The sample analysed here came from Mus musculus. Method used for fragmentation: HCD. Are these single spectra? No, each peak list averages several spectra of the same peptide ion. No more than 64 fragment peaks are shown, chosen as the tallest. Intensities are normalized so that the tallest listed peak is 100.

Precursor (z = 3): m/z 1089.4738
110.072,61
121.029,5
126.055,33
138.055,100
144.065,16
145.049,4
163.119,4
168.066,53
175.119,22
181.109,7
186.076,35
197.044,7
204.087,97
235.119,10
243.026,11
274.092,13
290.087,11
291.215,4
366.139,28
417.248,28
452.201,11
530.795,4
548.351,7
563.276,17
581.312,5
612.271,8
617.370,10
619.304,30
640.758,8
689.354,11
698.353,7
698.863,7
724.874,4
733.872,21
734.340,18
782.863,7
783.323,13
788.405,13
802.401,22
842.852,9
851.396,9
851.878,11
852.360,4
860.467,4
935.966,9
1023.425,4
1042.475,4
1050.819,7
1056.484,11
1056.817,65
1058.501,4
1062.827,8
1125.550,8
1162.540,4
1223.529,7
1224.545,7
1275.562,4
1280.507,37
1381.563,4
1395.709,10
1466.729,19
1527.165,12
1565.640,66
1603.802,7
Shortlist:
#1 [iTRAQ4plex]-MK[iTRAQ4plex]SSS[Phospho]SVTTSEAHPSTPC[Carbamidomethyl]SSDDSDLER | very low, 35%
#2 [iTRAQ4plex]-MK[iTRAQ4plex]SSSS[Phospho]VTTSEAHPSTPC[Carbamidomethyl]SSDDSDLER | very low, 30%
#3 [iTRAQ4plex]-MK[iTRAQ4plex]S[Phospho]SSSVTTSEAHPSTPC[Carbamidomethyl]SSDDSDLER | very low, 5%
#4 [iTRAQ4plex]-MK[iTRAQ4plex]SSSSVT[Phospho]TSEAHPSTPC[Carbamidomethyl]SSDDSDLER | very low, 5%
Ions assigned (first sequence): 110.07 [imm H], 175.12 [y1], 235.12 [internal HP], 417.25 [y3], 548.35 [b2], 617.37 [b3-H2O], 619.30 [y5], 640.76 [y11(2+)], 698.35 [b11-H3PO4(2+)], 698.86 [b11-H3PO4(2+)+i], 733.87 [b12-H3PO4(2+)], 734.34 [y6], 782.86 [b12(2+)], 783.32 [y14(2+)], 802.40 [b13-H3PO4(2+)], 851.40 [b13(2+)], 1023.43 [y9], 1042.48 [b17(2+)], 1056.82 [prec-H3PO4(3+)], 1058.50 [b7-NH3], 1275.56 [b22-H3PO4(2+)], 1280.51 [y11], 1381.56 [y12], 1395.71 [b11-H3PO4], 1466.73 [b12-H3PO4], 1565.64 [y14], 1603.80 [b13-H3PO4]